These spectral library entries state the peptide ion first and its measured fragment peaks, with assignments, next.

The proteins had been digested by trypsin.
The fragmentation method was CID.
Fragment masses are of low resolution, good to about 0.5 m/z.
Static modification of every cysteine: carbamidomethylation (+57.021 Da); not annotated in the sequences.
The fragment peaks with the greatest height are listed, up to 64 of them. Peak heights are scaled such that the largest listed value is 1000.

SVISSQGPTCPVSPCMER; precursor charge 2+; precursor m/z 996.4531
456.13 146 <b(5)-H2O>;
515.21 112;
692.17 416 <y(5)>;
693.22 198 <y(5) isotope>;
730.33 192;
731.35 99;
751.61 122;
760.14 176;
760.89 352;
779.22 498 <y(6)>;
780.17 270 <y(6) isotope>;
781.20 170;
811.04 240;
827.21 100;
832.03 99;
836.24 109;
837.42 113;
846.54 143;
847.37 187;
853.26 131;
869.88 202;
871.13 155;
872.02 176;
873.12 110;
889.49 102;
893.46 108;
896.32 119;
903.54 124 <y(16)^2+>;
904.47 112;
943.56 162;
951.58 113;
952.60 110;
953.33 466 <y(17)^2+>;
954.42 189;
961.49 211;
962.30 102;
964.32 100;
965.33 161;
966.47 147;
970.05 276;
971.01 162;
973.44 148;
974.21 96;
975.29 412 <y(8)>;
976.35 328 <y(8) isotope>;
977.43 193;
978.35 410;
979.18 847;
980.02 529;
1017.45 146 <b(10)>;
1122.44 1000;
1123.40 773;
1124.36 301;
1213.46 226 <b(12)>;
1214.37 151 <b(12) isotope>;
1300.45 132 <b(13)>;
1333.42 120 <y(11)>;
1334.56 111 <y(11) isotope>;
1390.45 182 <y(12)>;
1391.45 201;
1392.41 125;
1519.54 484;
1520.56 315;
1521.59 178
Probability correct: 0.99

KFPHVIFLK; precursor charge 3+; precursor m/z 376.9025
129.17 34;
130.15 30;
173.14 43;
201.09 42;
207.10 38;
219.11 61;
228.76 48;
233.35 51;
235.06 139;
247.09 181;
255.69 44;
272.10 35;
289.14 39;
304.25 40;
305.15 28;
310.19 66;
311.13 44;
321.52 52;
322.19 29;
331.12 34;
337.22 29;
348.71 28;
349.93 37;
351.18 39;
354.45 35;
355.99 56;
356.93 45;
359.05 85;
360.01 84;
361.14 62;
363.01 53;
365.30 42;
366.31 187;
367.62 283;
368.77 179;
371.41 1000;
372.23 49;
402.17 29;
407.29 67 <y(3)>;
408.53 37;
421.50 46;
425.16 29;
427.06 96;
427.85 63;
429.04 31;
435.34 298 <b(7)^2+>;
447.77 59;
448.56 30;
451.38 206;
452.49 65;
464.96 43;
466.01 295;
467.18 54;
486.09 37;
492.16 49;
493.05 84;
500.63 111 <y(8)^2+>;
501.46 67;
508.94 196;
509.89 53;
520.35 93 <y(4)>;
522.38 62;
523.36 53;
526.21 43
Probability correct: 0.98

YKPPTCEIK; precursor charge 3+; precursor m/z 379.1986
129.10 149 <y(1)-H2O>;
130.19 41;
136.04 107 <Imm-Y>;
147.02 40;
171.08 36;
173.07 86;
201.13 71;
219.38 42;
220.29 33;
242.10 37;
248.99 37;
260.12 236 <y(2)>;
261.19 70;
275.11 117 <y(4)^2+ or b(2)-NH3>;
278.92 35;
280.30 48;
284.24 60;
285.27 80 <b(5)-H2O^2+>;
292.13 191 <b(2)>;
294.16 58;
295.18 134;
320.28 34;
323.00 74;
329.16 37;
341.37 37;
346.96 70;
349.69 47;
354.08 46;
356.90 45;
358.13 64;
361.29 73;
362.10 67;
363.94 53;
365.22 33;
367.70 441;
368.59 86;
369.83 68;
371.23 125 <b(3)-H2O or y(3)-H2O>;
372.37 44;
373.25 1000 <precursor-H2O^3+>;
374.12 145;
391.28 38;
413.53 115;
422.86 611 <y(7)^2+>;
423.76 55;
429.81 197 <b(7)-H2O^2+>;
439.08 173 <b(7)^2+>;
447.95 33;
469.06 38;
470.22 538;
476.15 140;
477.69 45;
478.76 35;
486.84 281;
487.85 66;
505.20 34;
519.55 50;
538.07 36;
549.23 120 <y(4)>;
550.22 44 <y(4) isotope>;
581.19 35;
585.19 48;
589.16 123;
601.24 61
Probability correct: 0.99

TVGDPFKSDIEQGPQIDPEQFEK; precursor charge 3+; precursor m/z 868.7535
364.08 216;
373.11 248 <b(4)>;
493.07 350;
615.90 894 <y(10)^2+>;
616.60 399;
644.32 676 <y(11)^2+>;
645.31 326;
656.16 499;
657.00 281;
688.11 227 <b(13)^2+>;
708.45 343 <y(12)^2+>;
727.22 534;
728.22 335;
745.17 278 <b(7) or y(19)^3+>;
777.35 1000 <y(6)>;
778.32 514 <y(6) isotope>;
779.41 216;
791.97 226;
795.96 236;
801.37 266;
802.32 278 <y(21)^3+>;
824.78 216;
827.96 278;
834.00 390;
842.32 224;
843.39 499;
845.18 301;
848.48 470;
849.61 217;
850.55 213;
851.43 880;
852.45 647;
857.33 871 <b(16)^2+>;
858.21 304;
859.59 268;
860.25 214;
890.11 404;
892.20 758 <y(7)>;
893.18 681;
894.26 271;
914.92 921 <b(17)^2+>;
977.98 327;
1005.26 258 <y(8)>;
1037.34 270;
1038.28 226;
1052.03 273;
1060.41 222 <b(10)>;
1081.37 335;
1092.00 285 <b(20)^2+>;
1109.39 251;
1117.02 773 <y(19)^2+>;
1117.83 302;
1165.10 212 <b(21)^2+ or y(20)-H2O^2+>;
1166.46 219;
1189.33 290;
1190.50 284;
1202.99 684 <y(21)^2+>;
1203.98 384;
1229.99 433 <b(22)^2+>;
1230.63 269 <y(10)>;
1238.38 290;
1318.56 341;
1374.60 308 <b(13)>;
1375.50 276 <b(13) isotope>
Probability correct: 0.99